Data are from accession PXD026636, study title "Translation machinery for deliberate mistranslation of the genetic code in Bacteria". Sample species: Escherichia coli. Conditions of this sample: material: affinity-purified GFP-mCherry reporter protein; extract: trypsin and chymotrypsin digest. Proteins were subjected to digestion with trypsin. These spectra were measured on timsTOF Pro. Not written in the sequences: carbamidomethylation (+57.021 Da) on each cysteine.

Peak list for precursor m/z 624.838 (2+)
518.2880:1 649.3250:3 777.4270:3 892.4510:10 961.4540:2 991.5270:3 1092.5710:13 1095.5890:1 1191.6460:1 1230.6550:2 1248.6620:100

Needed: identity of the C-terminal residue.
Residue: arginine (R).

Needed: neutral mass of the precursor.
From (m/z − 1.00728) × 2 we get 1247.661 Da.

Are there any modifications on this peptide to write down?
No reportable modification.

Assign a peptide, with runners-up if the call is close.
#1 GVTVDKMTELR, probability 0.99

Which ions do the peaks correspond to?
- y4, 518.2880
- y5, 649.3250
- y6, 777.4270
- y7, 892.4510
- b9, 961.4540
- y8, 991.5270
- y9, 1092.5710
- y10, 1191.6460
- precursor, 1248.6620

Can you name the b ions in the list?
b9.

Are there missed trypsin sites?
Missed cleavage count: 1; located after K6.

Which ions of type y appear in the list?
y4, y5, y6, y7, y8, y9 and y10.